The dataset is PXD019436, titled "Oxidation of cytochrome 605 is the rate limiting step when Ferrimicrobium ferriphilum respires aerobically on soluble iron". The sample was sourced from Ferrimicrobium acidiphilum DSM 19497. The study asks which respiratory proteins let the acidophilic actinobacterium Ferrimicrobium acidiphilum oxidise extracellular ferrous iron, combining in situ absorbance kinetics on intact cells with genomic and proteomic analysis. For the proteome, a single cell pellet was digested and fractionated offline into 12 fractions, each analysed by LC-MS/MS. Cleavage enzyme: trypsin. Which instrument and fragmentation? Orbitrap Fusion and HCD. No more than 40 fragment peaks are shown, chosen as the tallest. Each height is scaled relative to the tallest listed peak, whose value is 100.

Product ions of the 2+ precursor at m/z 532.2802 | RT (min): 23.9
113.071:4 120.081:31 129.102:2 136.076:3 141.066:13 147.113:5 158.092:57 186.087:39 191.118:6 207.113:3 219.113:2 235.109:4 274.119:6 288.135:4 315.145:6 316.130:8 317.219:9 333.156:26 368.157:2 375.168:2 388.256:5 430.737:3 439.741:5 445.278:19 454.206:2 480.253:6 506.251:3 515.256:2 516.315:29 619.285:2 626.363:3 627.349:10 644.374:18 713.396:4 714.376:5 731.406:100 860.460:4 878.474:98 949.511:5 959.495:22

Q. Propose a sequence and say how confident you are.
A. NAFSQAGAGLK [0.99]

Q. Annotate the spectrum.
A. 147.11 = y1, 317.22 = y3, 388.26 = y4, 445.28 = y5, 516.32 = y6, 644.37 = y7, 731.41 = y8, 878.47 = y9, 439.74 = y9++, 949.51 = y10, 186.09 = b2, 333.16 = b3, 619.29 = b6, 129.10 = y1-H2O, 627.35 = y7-NH3, 713.40 = y8-H2O, 714.38 = y8-NH3, 860.46 = y9-H2O, 430.74 = y9-H2O++, 315.15 = b3-H2O, 316.13 = b3-NH3, 158.09 = a2, 191.12 = internal AF-CO, 207.11 = internal FS-CO, 219.11 = internal AF, 235.11 = internal FS, 120.08 = imm(F)

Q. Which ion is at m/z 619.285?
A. m/z 619.285: b6, the first 6 residues (NAFSQA), charge 1+.

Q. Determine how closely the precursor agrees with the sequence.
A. Theoretical m/z 532.2802; mass error 0.0 ppm.

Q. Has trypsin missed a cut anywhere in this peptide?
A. No, none.